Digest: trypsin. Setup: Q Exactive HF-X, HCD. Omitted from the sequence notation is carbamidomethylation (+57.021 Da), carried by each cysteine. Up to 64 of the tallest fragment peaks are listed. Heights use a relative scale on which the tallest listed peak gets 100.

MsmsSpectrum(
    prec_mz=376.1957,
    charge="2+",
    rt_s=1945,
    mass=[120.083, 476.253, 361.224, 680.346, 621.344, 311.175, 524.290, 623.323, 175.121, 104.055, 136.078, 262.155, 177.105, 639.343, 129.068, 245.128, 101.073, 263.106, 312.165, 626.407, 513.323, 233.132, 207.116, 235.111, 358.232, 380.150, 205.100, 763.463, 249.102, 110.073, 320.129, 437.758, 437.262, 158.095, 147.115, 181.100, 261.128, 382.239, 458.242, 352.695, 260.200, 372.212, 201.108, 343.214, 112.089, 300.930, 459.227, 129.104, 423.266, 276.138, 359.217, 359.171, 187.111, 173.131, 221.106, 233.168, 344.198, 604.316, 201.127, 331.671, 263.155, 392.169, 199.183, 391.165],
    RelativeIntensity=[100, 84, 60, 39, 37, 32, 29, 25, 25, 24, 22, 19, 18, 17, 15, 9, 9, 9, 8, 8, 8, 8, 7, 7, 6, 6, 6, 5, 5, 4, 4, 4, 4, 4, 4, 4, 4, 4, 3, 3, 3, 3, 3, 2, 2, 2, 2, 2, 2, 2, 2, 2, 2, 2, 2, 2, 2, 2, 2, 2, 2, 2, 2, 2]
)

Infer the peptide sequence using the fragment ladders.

The precursor ion at m/z 376.1957 carries charge 2+, so its neutral mass is 750.377 Da.

Start at 19.018 (water plus a proton) and follow the y series from the C-terminus:
y1 175.121: +156.103 = R
y2 262.155: +87.034 = S
y3 361.224: +99.069 = V
y4 476.253: +115.029 = D
y5 623.323: +147.070 = F
y6 680.346: +57.023 = G
Step from the last y ion to MH+: 71.04 = A

The b ions, taken from the N-terminus, build up from a proton (1.007):
b? 129.068: +128.061 = a mass that would fit Q, or A + G
b? 276.138: +147.070 = F
b? 391.165: +115.027 = D
Final b -> MH+ less water: 342.21 = a gap, left open

AGFDVSR is the matched peptide, and its calculated mass is 750.366 Da.

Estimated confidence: 0.99
Annotated peaks: 101.073: a2, 112.089: imm. R-NH3, 120.083: imm. F, 129.068: b2, 158.095: y1-NH3, 175.121: y1, 177.105: int(GF-CO), 187.111: int(VS), 205.100: int(GF), 235.111: int(FD-CO), 245.128: y2-NH3, 262.155: y2, 263.106: int(FD), 276.138: b3, 312.165: y5++, 320.129: int(GFD), 331.671: y6-H2O++, 343.214: y3-H2O, 344.198: y3-NH3, 361.224: y3, 391.165: b4, 458.242: y4-H2O, 459.227: y4-NH3, 476.253: y4, 623.323: y5, 680.346: y6